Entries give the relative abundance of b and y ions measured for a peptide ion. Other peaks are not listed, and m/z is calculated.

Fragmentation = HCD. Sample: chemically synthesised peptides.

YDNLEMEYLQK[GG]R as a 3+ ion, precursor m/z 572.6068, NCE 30
175.12 170 y1+
279.10 240 b2+
329.70 120 y4++
393.14 190 b3+
411.24 60 y5++
417.26 280 y2+
506.22 60 b4+
541.28 70 y7++
545.32 999 y3+
635.27 120 b5+
658.40 769 y4+
662.34 100 y9++
766.31 80 b6+
776.87 50 y11++
821.46 629 y5+
895.35 120 b7+
950.51 280 y6+
1058.41 70 b8+
1081.55 220 y7+
1210.59 150 y8+

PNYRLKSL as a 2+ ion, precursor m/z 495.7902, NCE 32
132.10 160 y1+
212.10 220 b2+
219.13 480 y2+
347.23 40 y3+
386.73 340 b6++
430.24 380 b7++
447.26 60 y7++
531.27 80 b4+
616.41 50 y5+
644.35 80 b5+
772.45 490 b6+
779.48 420 y6+
859.48 50 b7+
893.52 999 y7+

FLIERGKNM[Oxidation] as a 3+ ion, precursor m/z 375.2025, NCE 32
166.05 729 y1+
261.16 80 b2+
280.10 220 y2+
358.71 120 b6++
375.68 200 y6++
432.22 999 y7++
465.21 70 y4+
488.77 430 y8++
621.31 70 y5+
716.41 130 b6+
750.36 480 y6+
863.44 120 y7+

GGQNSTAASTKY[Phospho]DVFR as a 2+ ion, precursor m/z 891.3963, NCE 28
115.05 30 b2+
175.12 330 y1+
243.11 250 b3+
322.19 150 y2+
357.15 90 b4+
421.26 589 y3+
444.18 210 b5+
536.28 80 y4+
545.23 80 b6+
616.27 50 b7+
669.81 180 y11++
687.31 90 b8+
713.32 320 y12++
770.35 450 y13++
779.31 340 y5+
834.37 60 y14++
907.41 170 y6+
1008.46 430 y7+
1095.49 909 y8+
1166.52 999 y9+
1237.56 709 y10+
1338.61 440 y11+
1361.54 150 b13+
1425.64 210 y12+
1539.68 60 y13+

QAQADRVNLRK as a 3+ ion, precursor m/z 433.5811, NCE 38
147.11 348 y1+
200.10 191 b2+
303.21 90 y2+
393.26 370 y6++
416.30 135 y3+
450.77 247 y7++
486.29 999 y8++
530.34 528 y4+
550.32 393 y9++
585.84 213 y10++
629.41 225 y5+
670.33 247 b6+

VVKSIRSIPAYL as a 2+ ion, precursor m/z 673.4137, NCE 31
132.10 230 y1+
199.14 240 b2+
295.17 929 y2+
442.29 100 b8++
463.26 919 y4+
490.82 160 b9++
526.33 509 b10++
574.35 470 y10++
607.87 350 b11++
623.88 80 y11++
683.46 80 b6+
770.49 70 b7+
819.47 80 y7+
883.57 999 b8+
932.56 110 y8+
1019.59 669 y9+
1051.66 929 b10+
1147.68 529 y10+
1214.73 170 b11+

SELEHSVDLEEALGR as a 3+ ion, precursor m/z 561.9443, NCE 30
173.12 20 y3++
175.12 100 y1+
217.08 280 b2+
232.14 380 y2+
330.17 30 b3+
345.22 370 y3+
416.26 669 y4+
449.20 110 b8++
545.30 999 y5+
570.26 30 b10++
596.27 110 b5+
613.31 140 y11++
674.35 569 y6+
677.83 10 y12++
683.30 130 b6+
734.38 150 y13++
782.37 90 b7+
787.43 110 y7+
897.39 749 b8+
902.46 140 y8+
1001.53 40 y9+
1010.48 260 b9+
1088.56 70 y10+
1139.52 120 b10+
1268.56 30 b11+

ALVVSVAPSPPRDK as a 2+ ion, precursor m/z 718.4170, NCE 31
147.11 30 y1+
185.13 230 b2+
284.20 370 b3+
383.27 100 b4+
398.72 50 y7++
434.24 30 y8++
470.30 100 b5+
515.29 10 y4+
527.29 40 y10++
569.37 40 b6+
576.82 90 y11++
612.35 110 y5+
626.36 60 y12++
640.40 30 b7+
699.38 40 y6+
796.43 999 y7+
867.47 589 y8+
966.54 180 y9+
1053.57 390 y10+
1152.64 180 y11+
1251.71 30 y12+

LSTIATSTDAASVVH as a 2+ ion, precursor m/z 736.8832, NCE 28
156.08 280 y1+
201.12 80 b2+
255.15 190 y2+
302.17 260 b3+
354.21 80 y3+
415.26 100 b4+
441.25 170 y4+
486.29 80 b5+
494.24 10 y10++
512.28 90 y5+
529.76 20 y11++
583.32 140 y6+
586.30 30 y12++
587.34 30 b6+
636.83 30 y13++
674.37 20 b7+
698.35 180 y7+
799.39 270 y8+
886.43 519 y9+
987.47 909 y10+
1058.51 999 y11+
1171.60 130 y12+
1272.64 50 y13+
1359.68 20 y14+

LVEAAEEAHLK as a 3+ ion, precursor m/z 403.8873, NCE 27
147.11 324 y1+
213.16 779 b2+
234.65 39 y4++
260.20 363 y2+
299.17 39 y5++
342.20 52 b3+
363.69 130 y6++
397.26 363 y3+
434.73 363 y8++
468.29 597 y4+
484.28 52 b5+
499.25 272 y9++
548.79 195 y10++
597.34 921 y5+
726.38 869 y6+
797.42 999 y7+
868.45 700 y8+
997.49 91 y9+

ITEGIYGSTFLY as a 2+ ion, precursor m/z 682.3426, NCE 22
182.08 999 y1+
215.14 70 b2+
295.17 529 y2+
401.20 220 b4+
442.23 60 y3+
514.29 310 b5+
543.28 40 y4+
677.35 120 b6+
687.33 120 y6+
734.37 30 b7+
821.40 40 b8+
850.40 579 y7+
922.45 170 b9+
1069.52 579 b10+
1182.60 390 b11+

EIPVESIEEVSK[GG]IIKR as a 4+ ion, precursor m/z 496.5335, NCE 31
175.12 140 y1+
243.13 190 b2+
303.21 80 y2+
319.88 20 y7+++
340.19 20 b3+
386.26 50 y5++
416.30 130 y3+
429.78 440 y6++
439.26 30 b4+
479.31 509 y7++
529.38 120 y4+
543.84 769 y8++
568.30 30 b5+
581.00 999 y14+++
608.36 979 y9++
655.33 170 b6+
664.90 180 y10++
708.41 380 y11++
771.52 60 y5+
772.94 779 y12++
822.47 340 y13++
858.55 240 y6+
957.62 70 y7+
1086.66 50 y8+
1215.71 50 y9+